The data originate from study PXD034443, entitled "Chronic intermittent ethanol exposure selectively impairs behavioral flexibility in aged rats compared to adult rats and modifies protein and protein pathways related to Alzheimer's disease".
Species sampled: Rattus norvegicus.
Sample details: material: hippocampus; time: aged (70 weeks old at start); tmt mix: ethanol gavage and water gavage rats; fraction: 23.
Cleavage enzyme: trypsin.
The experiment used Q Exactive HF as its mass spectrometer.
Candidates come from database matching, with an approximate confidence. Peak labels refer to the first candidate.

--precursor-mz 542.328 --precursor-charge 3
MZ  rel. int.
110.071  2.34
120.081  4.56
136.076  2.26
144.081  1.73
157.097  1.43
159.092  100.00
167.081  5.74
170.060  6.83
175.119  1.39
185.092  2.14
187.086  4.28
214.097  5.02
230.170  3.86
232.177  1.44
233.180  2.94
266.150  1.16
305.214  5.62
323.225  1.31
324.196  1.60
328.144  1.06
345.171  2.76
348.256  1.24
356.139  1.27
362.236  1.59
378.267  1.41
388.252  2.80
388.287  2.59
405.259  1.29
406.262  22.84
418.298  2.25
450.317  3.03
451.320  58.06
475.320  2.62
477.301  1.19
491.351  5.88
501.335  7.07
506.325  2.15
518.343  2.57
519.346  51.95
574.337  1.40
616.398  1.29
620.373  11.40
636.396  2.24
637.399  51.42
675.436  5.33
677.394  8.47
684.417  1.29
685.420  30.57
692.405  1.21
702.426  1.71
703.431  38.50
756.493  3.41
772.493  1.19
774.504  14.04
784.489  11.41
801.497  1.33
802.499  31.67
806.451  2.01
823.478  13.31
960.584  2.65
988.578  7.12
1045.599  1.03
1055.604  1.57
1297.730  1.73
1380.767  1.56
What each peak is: 451.320 is y1 | 637.399 is y2 | 823.478 is y3 | 406.262 is b1 | 519.346 is b2 | 616.398 is b3 | 703.431 is b4 | 802.499 is b5 | 988.578 is b6 | 620.373 is y2-NH3 | 806.451 is y3-NH3 | 501.335 is b2-H2O | 685.420 is b4-H2O | 784.489 is b5-H2O | 378.267 is a1 | 491.351 is a2 | 675.436 is a4 | 774.504 is a5 | 960.584 is a6 | 157.097 is internal PS-CO | 167.081 is internal PS-H2O | 185.092 is internal PS | 159.092 is immonium W | 305.214 is whole tag
Best hit: [TMTpro]-TIPSVWWK[TMTpro] [99%]
Molecular formula: C67[13C]14H123N13[15N]4O17
Calculated monoisotopic mass: 1623.9634 Da
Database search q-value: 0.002
Peptide ends: one end was not made by the enzyme
Residues whose order the peaks leave open: none